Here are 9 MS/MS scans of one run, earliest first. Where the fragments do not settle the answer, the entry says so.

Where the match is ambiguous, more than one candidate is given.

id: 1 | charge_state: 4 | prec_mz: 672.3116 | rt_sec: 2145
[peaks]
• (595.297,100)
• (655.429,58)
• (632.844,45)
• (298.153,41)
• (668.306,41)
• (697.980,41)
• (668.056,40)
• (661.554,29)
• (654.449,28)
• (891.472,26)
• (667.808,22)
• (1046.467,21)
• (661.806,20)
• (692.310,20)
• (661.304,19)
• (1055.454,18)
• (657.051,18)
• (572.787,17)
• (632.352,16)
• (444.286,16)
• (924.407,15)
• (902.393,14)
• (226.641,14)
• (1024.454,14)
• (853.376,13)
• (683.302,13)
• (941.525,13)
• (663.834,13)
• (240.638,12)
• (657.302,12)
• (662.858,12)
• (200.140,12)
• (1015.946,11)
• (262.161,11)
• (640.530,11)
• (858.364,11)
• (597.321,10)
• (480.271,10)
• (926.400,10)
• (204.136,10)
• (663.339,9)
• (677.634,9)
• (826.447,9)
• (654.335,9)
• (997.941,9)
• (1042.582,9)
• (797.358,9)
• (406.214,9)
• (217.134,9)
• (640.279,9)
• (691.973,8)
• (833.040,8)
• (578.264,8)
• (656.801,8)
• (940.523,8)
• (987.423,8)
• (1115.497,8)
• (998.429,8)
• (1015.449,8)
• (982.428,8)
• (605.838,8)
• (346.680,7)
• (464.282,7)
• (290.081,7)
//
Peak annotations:
mz,ion
204.136,y2
240.638,b4++
298.153,b5++
346.680,b6++
480.271,b4
595.297,b5
667.808,prec-H2O++++
668.056,prec-NH3++++
668.306,prec-NH3++++ isotope
697.980,y17+++
924.407,y15++
997.941,y16++
1046.467,y17++
Putative IDs:
1. RVSHDPFAQQRPYENFQNTEGK plus a calcium ion in place of two protons (+37.947 Da), site not determined, 40%

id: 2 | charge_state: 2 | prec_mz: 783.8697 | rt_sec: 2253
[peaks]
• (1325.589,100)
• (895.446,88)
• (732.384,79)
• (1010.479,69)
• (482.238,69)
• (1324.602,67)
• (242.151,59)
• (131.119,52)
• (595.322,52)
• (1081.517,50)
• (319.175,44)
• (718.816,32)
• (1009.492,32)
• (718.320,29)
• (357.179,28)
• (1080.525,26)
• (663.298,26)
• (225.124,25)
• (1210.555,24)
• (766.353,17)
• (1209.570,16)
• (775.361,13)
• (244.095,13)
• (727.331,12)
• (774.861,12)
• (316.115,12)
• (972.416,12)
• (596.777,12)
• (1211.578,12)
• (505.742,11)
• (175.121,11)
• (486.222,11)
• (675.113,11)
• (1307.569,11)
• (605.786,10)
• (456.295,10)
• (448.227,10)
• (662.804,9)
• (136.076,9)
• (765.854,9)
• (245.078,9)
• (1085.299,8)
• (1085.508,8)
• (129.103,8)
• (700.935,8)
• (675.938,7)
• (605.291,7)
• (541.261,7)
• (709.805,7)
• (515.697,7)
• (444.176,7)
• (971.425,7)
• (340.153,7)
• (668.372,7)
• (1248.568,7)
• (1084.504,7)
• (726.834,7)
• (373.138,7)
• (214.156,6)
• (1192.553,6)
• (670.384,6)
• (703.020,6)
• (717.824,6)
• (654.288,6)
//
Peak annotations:
mz,ion
136.076,Imm-Y
175.121,y1
214.156,a2
225.124,b2-NH3
242.151,b2
244.095,int(QD)
245.078,int(DE)
316.115,int(DEA)
319.175,y3
340.153,b3-NH3
357.179,b3
373.138,int(QDE)
444.176,int(QDEA)
448.227,y7++
482.238,y4
486.222,b4
505.742,y8++
541.261,y9++
595.322,y5
596.777,y10-H2O++
605.786,y10++
654.288,y11-H2O++
663.298,y11++
718.320,y12-H2O++
718.816,y12-NH3++
727.331,y12++
732.384,y6
774.861,prec-H2O++
775.361,prec-NH3++
895.446,y7
972.416,b8
1010.479,y8
1081.517,y9
1085.508,b9
1192.553,y10-H2O
1210.555,y10
1248.568,b10
1307.569,y11-H2O
1325.589,y11
Putative IDs:
1. LQDEAN[+0.9840]YHLYGSR, 99%
Formula: C68H99N19O24
Mass error: +8.8 ppm
Matched intensity: 74%
Cleavages seen: 11 of 12
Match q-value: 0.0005
Taxon: Homo sapiens

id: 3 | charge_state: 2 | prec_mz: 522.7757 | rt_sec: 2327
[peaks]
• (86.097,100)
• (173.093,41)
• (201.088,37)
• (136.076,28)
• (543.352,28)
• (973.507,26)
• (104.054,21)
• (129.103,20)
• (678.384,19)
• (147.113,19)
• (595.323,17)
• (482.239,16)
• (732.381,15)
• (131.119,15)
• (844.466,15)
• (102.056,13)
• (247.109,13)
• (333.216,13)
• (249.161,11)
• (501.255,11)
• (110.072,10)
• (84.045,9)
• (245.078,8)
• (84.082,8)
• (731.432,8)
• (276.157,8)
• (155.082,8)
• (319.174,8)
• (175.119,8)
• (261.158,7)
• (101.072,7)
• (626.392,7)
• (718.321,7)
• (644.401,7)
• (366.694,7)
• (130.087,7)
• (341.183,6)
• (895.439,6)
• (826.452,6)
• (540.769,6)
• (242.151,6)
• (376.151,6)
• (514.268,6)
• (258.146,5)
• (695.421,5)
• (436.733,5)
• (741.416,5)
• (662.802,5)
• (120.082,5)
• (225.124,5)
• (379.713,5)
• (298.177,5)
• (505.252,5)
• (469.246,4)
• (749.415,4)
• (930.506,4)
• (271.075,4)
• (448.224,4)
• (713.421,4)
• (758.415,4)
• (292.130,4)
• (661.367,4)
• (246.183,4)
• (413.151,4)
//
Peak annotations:
mz,ion
84.045,Imm-E-H2O
84.082,Imm-K-NH3
86.097,Imm-L/I
102.056,Imm-E
104.054,Imm-M
129.103,y1-H2O
130.087,y1-NH3
147.113,y1
173.093,a2
201.088,b2
246.183,y2
298.177,int(PLS)
333.216,y3
514.268,prec-NH3++
543.352,y5
626.392,y6-H2O
644.401,y6
713.421,y7
826.452,y8-H2O
844.466,y8
973.507,y9
Putative IDs:
1. AEMS[-18.0106]TPLSVK, 65%
2. AEMST[-18.0106]PLSVK, 20%
Taxon: Homo sapiens

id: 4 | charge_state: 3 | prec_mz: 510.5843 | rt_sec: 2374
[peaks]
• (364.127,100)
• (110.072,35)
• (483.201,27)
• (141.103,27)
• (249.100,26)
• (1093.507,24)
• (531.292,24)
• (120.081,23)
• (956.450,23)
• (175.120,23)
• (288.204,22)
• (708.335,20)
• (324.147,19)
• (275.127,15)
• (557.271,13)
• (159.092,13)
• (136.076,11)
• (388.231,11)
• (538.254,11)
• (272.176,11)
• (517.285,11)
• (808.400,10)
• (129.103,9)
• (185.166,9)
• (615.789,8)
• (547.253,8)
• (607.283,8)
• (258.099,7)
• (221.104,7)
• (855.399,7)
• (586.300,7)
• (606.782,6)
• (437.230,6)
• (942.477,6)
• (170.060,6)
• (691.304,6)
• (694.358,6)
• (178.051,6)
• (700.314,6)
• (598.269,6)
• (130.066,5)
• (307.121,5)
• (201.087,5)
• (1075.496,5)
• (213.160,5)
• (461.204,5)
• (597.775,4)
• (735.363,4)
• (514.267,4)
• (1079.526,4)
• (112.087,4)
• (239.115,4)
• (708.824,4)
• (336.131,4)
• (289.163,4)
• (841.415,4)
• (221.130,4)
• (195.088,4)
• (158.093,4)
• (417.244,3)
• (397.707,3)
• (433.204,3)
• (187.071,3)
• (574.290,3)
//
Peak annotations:
mz,ion
110.072,Imm-H
112.087,Imm-R-NH3
120.081,Imm-F
136.076,Imm-Y
158.093,y1-NH3
159.092,Imm-W
175.120,y1
272.176,a2
275.127,int(HH)
288.204,y2
324.147,int(WH)
417.244,y3
437.230,b3
461.204,int(WHH)
514.267,y4-NH3
531.292,y4
538.254,y8-H2O++
547.253,y8++
574.290,b4
606.782,y9-H2O++
607.283,y9-NH3++
615.789,y9++
694.358,y5
700.314,y10-NH3++
708.824,y10++
841.415,y6
956.450,y7
1075.496,y8-H2O
1093.507,y8
Putative IDs:
1. IWHHS[+27.9949]FYNELR, 90%
Formula: C72H96N20O18
Mass error: +6.5 ppm
Matched intensity: 47%
Cleavages seen: 10 of 10
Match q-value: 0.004

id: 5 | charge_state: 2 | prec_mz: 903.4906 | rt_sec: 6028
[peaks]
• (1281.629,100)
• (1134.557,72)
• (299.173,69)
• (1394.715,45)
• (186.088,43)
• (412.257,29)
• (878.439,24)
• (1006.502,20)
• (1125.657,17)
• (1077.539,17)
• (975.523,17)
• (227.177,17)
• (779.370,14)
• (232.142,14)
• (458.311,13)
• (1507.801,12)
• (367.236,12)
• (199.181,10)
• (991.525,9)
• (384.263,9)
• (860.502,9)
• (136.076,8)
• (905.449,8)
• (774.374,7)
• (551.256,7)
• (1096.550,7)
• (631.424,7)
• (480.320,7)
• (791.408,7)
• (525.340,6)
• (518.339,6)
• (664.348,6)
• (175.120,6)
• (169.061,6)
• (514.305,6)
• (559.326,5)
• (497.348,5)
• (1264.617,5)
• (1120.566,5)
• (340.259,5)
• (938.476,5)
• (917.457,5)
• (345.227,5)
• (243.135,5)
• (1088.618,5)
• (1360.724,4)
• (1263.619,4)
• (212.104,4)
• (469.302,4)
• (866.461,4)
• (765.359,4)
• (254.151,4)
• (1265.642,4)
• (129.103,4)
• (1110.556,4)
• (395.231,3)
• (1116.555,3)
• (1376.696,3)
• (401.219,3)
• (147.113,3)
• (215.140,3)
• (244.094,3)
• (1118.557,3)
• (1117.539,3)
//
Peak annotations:
mz,ion
169.061,b2-NH3
175.120,y1
186.088,b2
199.181,int(LL-CO)
227.177,int(LL)
232.142,y2
299.173,b3
340.259,int(LLI)
345.227,y3
384.263,a4
395.231,b4-NH3
412.257,b4
458.311,y4
497.348,a5
525.340,b5
774.374,y6-NH3
791.408,y6
866.461,y15-NH3++
905.449,y7
1006.502,y8
1077.539,y9
1116.555,y10-H2O
1117.539,y10-NH3
1134.557,y10
1263.619,y11-H2O
1264.617,y11-H2O isotope
1281.629,y11
1376.696,y12-H2O
1394.715,y12
1507.801,y13
Putative IDs:
1. GQLLIFGATNW[+31.9898]DLIGR, 90%
Formula: C82H128N22O24
Mass error: +10.8 ppm
Matched intensity: 70%
Cleavages seen: 13 of 15
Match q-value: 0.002
Taxon: Homo sapiens

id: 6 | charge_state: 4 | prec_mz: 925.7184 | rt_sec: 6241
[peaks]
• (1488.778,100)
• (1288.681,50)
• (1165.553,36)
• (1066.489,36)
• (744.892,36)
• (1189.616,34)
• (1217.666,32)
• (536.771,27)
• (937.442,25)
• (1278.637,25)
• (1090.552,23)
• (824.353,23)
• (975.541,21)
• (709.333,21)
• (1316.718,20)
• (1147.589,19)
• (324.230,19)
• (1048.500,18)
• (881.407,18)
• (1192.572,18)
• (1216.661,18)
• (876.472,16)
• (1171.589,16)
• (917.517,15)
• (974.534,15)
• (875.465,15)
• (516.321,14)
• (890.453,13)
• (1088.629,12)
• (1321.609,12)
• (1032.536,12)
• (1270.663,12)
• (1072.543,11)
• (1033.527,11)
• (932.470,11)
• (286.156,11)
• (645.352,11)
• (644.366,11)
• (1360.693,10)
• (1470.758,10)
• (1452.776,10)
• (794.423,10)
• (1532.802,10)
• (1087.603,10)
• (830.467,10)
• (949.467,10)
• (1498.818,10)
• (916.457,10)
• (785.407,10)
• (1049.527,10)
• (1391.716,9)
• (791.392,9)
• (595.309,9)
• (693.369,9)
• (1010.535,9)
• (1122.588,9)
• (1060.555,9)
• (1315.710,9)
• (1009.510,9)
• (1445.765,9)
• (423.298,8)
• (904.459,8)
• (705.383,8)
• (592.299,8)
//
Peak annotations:
mz,ion
516.321,y5
592.299,b5
644.366,y6
705.383,b6
709.333,y13-NH3++
830.467,y8
917.517,y9
1032.536,y10
1189.616,b21++
1192.572,y11
1321.609,y12
1391.716,b12-NH3
Putative IDs:
1. TLYDVILYGLQEHSEVSGFLLEC[+57.0215]DSSVQGALQK isolated at M+1, 90%
Formula: C164H256N40O55S
Matched intensity: 16%
Cleavages seen: 9 of 32
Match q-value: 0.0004
Taxon: Homo sapiens

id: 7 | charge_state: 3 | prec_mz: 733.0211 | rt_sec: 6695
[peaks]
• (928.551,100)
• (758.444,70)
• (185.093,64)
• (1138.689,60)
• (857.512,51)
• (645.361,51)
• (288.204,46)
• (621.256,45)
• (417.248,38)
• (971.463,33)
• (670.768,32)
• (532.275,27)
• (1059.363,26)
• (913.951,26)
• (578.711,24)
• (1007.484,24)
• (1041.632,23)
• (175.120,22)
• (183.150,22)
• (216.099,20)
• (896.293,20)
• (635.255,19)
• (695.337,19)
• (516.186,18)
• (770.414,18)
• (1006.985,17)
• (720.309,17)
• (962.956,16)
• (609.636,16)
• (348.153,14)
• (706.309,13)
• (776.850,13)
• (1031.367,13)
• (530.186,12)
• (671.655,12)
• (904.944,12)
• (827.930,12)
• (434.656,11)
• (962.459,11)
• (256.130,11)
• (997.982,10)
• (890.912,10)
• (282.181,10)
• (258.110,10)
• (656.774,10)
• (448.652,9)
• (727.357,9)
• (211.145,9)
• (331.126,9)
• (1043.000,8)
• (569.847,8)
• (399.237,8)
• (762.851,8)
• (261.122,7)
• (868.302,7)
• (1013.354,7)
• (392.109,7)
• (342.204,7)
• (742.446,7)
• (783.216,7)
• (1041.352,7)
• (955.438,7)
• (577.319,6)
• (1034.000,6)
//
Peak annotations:
mz,ion
175.120,y1
183.150,int(PI-CO)
211.145,int(PI)
258.110,int(AAD)
282.181,int(PIA)
288.204,y2
342.204,int(LID)
399.237,y3-H2O
417.248,y3
532.275,y4
569.847,y10++
645.361,y5
758.444,y6
783.216,b8
857.512,y7
928.551,y8
1041.352,b10-H2O
1041.632,y9
1059.363,b10
1138.689,y10
Putative IDs:
1. AAADGDDS[+79.9663]LYPIAVLIDELR, 80%
2. AAADGDDSLY[+79.9663]PIAVLIDELR, 10%
Taxon: Homo sapiens

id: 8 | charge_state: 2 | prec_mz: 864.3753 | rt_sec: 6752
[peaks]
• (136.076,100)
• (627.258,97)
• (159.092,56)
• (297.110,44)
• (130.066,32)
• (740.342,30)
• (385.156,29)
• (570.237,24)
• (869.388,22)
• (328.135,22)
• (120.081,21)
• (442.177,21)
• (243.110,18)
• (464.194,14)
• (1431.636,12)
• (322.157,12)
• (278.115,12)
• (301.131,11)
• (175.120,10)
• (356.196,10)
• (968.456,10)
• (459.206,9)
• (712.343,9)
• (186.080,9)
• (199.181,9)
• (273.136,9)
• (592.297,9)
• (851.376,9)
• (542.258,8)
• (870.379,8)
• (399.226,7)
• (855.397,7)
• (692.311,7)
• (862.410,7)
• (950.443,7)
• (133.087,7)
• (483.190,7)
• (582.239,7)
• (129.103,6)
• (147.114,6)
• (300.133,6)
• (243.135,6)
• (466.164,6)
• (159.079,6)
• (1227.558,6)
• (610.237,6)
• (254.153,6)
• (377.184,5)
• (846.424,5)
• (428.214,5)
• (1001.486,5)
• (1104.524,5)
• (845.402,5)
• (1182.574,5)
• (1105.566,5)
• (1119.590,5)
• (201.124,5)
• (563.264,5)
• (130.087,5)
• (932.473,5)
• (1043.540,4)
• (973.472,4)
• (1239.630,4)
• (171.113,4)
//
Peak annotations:
mz,ion
136.076,Imm-Y
159.092,Imm-W
171.113,int(LG)
243.110,int(GGQ)
243.135,int(LE)
273.136,int(NW-CO)
278.115,int(YN)
297.110,y2
300.133,int(GGQG)
301.131,int(NW)
328.135,b3
356.196,int(LGGQ)
377.184,int(VYN)
385.156,b4
399.226,int(GLEV)
428.214,int(QGLE)
442.177,b5
464.194,int(YNW)
483.190,y3
563.264,int(VYNW)
570.237,b6
610.237,b7-NH3
627.258,b7
712.343,a8
740.342,b8
851.376,b9-H2O
869.388,b9
950.443,b10-H2O
968.456,b10
1227.558,b12-H2O
1431.636,b13
Putative IDs:
1. C[+39.9949]ALGGQGLEVYNWYD, 70%

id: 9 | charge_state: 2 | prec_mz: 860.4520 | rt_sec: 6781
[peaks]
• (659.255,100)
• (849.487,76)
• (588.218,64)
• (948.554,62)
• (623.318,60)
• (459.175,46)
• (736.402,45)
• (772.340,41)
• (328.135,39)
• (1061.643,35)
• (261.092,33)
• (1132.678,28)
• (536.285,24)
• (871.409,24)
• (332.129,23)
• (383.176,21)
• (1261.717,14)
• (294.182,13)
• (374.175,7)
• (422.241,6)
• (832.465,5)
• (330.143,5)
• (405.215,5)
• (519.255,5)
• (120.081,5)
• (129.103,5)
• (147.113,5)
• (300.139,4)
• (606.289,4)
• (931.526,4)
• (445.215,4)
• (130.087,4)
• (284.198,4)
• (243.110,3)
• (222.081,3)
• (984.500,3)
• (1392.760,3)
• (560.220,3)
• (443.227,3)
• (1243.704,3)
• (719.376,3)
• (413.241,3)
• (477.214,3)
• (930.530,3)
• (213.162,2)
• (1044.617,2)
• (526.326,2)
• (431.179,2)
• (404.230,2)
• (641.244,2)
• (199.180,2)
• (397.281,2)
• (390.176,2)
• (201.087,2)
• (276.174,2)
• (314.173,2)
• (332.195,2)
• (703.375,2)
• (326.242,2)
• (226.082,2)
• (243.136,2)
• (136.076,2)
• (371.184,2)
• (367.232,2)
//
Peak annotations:
mz,ion
120.081,Imm-F
129.103,y1-H2O
130.087,y1-NH3
147.113,y1
201.087,int(EA)
213.162,int(LV)
243.110,int(NQ)
261.092,int(ME)
276.174,y2-H2O
284.198,int(ALV)
294.182,y2
300.139,a3
314.173,int(EAL)
328.135,b3
330.143,int(SNQ)
332.129,int(MEA)
374.175,int(LME)
390.176,int(NQF)
397.281,int(ALVL)
404.230,y3-H2O
405.215,y3-NH3
413.241,int(EALV)
422.241,y3
431.179,a4
443.227,int(ISNQ)
445.215,int(ALME)
459.175,b4
477.214,int(SNQF)
519.255,y4-NH3
536.285,y4
560.220,a5
588.218,b5
606.289,y5-NH3
623.318,y5
641.244,b6-H2O
659.255,b6
719.376,y6-NH3
736.402,y6
772.340,b7
832.465,y7-NH3
849.487,y7
871.409,b8
931.526,y8-NH3
948.554,y8
984.500,b9
1044.617,y9-NH3
1061.643,y9
1132.678,y10
1243.704,y11-H2O
1261.717,y11
1392.760,y12
Putative IDs:
1. C[+39.9949]ALMEALVLISNQFK, 70%

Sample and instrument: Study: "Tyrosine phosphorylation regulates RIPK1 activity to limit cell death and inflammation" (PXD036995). The sample was prepared from Homo sapiens. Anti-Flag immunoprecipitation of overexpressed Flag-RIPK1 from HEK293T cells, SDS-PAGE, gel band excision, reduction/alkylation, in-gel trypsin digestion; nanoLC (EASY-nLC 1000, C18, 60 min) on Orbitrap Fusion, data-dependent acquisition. Recorded for this sample: strain: HEK293T; material: cells; genotype: overexpression of Flag-tagged human RIPK1; treatment: anti-Flag pull-down of Flag-RIPK1; extract: anti-Flag immunoprecipitate, in-gel tryptic digest. The peptides come from proteins digested with trypsin. The measurements used Orbitrap Fusion as the mass spectrometer and HCD for fragmentation.